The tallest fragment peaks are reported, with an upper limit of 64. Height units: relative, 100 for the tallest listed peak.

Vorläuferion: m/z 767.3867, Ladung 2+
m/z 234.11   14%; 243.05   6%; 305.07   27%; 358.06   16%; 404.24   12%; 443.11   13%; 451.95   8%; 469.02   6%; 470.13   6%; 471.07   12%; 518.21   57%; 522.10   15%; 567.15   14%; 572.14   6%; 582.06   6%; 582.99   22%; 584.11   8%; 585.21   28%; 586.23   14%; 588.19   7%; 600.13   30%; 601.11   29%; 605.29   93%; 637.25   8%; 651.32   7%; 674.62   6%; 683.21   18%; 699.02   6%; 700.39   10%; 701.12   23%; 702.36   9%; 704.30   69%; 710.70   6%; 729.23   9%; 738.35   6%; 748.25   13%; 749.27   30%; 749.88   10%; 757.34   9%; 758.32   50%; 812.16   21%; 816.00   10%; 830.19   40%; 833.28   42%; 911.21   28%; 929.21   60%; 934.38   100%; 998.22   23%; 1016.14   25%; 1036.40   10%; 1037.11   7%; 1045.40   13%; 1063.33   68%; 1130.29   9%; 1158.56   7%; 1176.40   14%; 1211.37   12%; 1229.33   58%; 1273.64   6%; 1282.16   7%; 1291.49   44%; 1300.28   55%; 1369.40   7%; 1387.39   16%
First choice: IEDLETEVSNVASK [near certain, 99%]
Explained intensity: 78% | Cleavages seen: 13 of 13 | Protein: Arl cluster protein ArlCE (arlCE, Q9HQY0) | Location: 91-104 | Residues whose order the peaks leave open: none
Annotated peaks: 934.38 (y9); 605.29 (y6); 704.30 (y7); 1063.33 (y10); 929.21 (b8); 1229.33 (b11); 518.21 (y5); 1300.28 (b12); 758.32 (p-H2O^2); 1291.49 (y12); 833.28 (y8); 830.19 (b7); 600.13 (b5); 911.21 (b8-H2O); 305.07 (y3); 1016.14 (b9); 998.22 (b9-H2O); 701.12 (b6); 812.16 (b7-H2O); 683.21 (b6-H2O); 358.06 (b3); 1387.39 (b13); 234.11 (y2); 1176.40 (y11); 443.11 (a4); 1045.40 (y10-H2O); 471.07 (b4); 1211.37 (b11-H2O); 404.24 (y4); 1130.29 (b10); 588.19 (y6-NH3); 1158.56 (y11-H2O); 1369.40 (b13-H2O); 582.06 (b5-H2O); 710.70 (y13^2); 572.14 (a5); 1273.64 (y12-H2O); 243.05 (b2)

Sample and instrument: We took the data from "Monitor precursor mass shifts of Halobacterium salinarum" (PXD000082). Species in the dataset: Halobacterium salinarum and Homo sapiens. Sample conditions: strain: NRC-1; material: gas vesicle-depleted cell lysate; medium: complex Halobacterium medium with trace metals (CM+). Proteins were digested with trypsin. For these measurements the instrument was LTQ Orbitrap and fragmentation was done by CID. Expect fragment mass errors of up to 0.5 m/z.